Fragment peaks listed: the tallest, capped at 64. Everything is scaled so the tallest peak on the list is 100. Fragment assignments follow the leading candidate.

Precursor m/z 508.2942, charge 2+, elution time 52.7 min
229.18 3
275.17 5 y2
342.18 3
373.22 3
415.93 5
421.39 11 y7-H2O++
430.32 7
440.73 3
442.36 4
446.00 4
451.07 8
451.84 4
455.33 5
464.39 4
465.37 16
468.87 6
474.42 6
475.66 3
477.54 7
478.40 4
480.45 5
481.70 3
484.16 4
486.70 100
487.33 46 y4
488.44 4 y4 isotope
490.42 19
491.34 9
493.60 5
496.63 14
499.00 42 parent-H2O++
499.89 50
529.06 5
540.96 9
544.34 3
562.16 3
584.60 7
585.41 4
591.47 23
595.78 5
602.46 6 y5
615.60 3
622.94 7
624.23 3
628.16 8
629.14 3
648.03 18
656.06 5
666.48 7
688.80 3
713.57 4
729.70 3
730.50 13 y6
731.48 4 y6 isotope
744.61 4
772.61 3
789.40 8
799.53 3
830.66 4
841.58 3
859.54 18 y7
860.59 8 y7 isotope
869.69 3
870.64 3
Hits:
1) (+43.01)-IEQDVIKK 90%
PTMs: carbamylation on the N-terminus; Calculated mass: 1014.5710 Da; Mass error: +2.8 ppm; Matched intensity: 26%; Cleavages seen: 5 of 7; Source protein: Iron(3+)-hydroxamate-binding protein YxeB (yxeB, P54941); Taxon: Bacillus subtilis

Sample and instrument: The sample analysed here came from Bacillus subtilis subsp. subtilis str. 168. Sample details: strain: 168 trp+; material: cells; extract: Lys-C digest; method: LTQ Orbitrap Elite, CID. Peptides were fragmented with CID. Fragment tolerance: 0.5 m/z.